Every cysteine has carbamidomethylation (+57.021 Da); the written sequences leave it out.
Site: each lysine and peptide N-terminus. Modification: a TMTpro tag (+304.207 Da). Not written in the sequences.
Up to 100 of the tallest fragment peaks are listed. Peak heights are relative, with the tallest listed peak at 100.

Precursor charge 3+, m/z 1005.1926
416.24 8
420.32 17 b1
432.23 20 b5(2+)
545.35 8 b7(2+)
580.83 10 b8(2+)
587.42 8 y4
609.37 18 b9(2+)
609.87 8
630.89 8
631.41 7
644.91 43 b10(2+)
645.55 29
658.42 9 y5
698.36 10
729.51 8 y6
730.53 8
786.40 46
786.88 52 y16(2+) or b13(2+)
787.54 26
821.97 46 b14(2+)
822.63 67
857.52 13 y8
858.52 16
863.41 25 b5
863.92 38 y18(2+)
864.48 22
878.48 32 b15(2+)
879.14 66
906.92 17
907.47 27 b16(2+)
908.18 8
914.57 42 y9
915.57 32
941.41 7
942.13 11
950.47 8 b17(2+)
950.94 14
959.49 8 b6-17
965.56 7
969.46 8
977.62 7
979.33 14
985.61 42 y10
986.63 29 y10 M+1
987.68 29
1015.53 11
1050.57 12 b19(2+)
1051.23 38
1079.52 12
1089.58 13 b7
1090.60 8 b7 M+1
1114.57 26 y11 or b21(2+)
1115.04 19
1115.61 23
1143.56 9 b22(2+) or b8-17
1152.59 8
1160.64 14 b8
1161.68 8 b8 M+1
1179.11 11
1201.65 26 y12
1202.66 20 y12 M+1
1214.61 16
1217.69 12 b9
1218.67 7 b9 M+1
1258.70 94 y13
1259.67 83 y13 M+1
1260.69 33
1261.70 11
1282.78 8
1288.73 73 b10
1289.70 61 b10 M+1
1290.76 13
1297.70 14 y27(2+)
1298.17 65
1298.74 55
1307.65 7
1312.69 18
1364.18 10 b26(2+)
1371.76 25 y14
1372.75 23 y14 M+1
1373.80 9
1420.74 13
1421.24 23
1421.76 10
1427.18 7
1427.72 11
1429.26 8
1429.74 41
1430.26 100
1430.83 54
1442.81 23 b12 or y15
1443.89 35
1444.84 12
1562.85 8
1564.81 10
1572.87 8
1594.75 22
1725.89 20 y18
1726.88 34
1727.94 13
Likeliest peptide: DGRDDLIAGAPGEAIGSEAGAGAAWLLR
Match probability: 99%
Modified residues: only the fixed ones | Calculated monoisotopic mass: 3012.5590 Da | Share of listed intensity explained: 47% | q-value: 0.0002 | Protein: Putative integrin-like protein (KY5_0175c, A0A291Q101) | Protein's organism: Streptomyces formicae | Measured neutral mass: 3012.556 Da | Stretches of unproven order: G2-D5, P11-A14, A21-G22, W25-L26, L27-R28

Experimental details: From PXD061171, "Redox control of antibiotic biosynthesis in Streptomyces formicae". Sample origin: Streptomyces formicae. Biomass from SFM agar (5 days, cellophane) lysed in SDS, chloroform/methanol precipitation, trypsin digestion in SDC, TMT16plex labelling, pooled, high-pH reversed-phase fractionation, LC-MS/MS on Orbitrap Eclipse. Sample details: material: whole-cell biomass; medium: SFM agar; time: 5 days growth. Protease for the digest: trypsin. Recorded with CID fragmentation (instrument: Orbitrap Eclipse). Fragment m/z values are accurate only to about 0.5.